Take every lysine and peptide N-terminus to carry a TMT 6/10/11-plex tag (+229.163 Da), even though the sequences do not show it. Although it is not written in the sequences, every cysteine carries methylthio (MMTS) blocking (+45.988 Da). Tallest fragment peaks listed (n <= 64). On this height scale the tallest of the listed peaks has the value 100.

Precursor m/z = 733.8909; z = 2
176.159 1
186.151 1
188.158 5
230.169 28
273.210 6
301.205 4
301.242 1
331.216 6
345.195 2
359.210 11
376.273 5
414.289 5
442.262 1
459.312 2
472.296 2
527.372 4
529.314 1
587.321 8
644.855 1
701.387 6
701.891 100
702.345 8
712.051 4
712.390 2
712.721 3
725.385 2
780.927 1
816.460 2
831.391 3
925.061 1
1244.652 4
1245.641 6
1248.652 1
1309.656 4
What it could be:
* ELDDELM(+15.99)K - 99%
Modifications: oxidation on M7
Calculated mass: 1465.7740 Da
Precursor mass error: -4.6 ppm
Share of listed intensity explained: 72%
Cleavages seen: 6 of 7
Organism: Rattus norvegicus
Observed mass: 1465.767 Da
Residues the ladder does not order: L6-M7
Identified fragments: 376.273 (y1), 359.210 (b1), 472.296 (b2), 587.321 (b3), 702.345 (b4), 831.391 (b5), 459.312 (y2-CH4SO), 816.460 (y5-CH4SO), 331.216 (a1), 701.891 (precursor-CH4SO++), 230.169 (intact tag)

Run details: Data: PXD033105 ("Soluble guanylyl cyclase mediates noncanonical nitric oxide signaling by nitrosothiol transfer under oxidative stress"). The study covers Mus musculus and Rattus norvegicus. The digest was prepared with trypsin. Recorded on Q Exactive HF.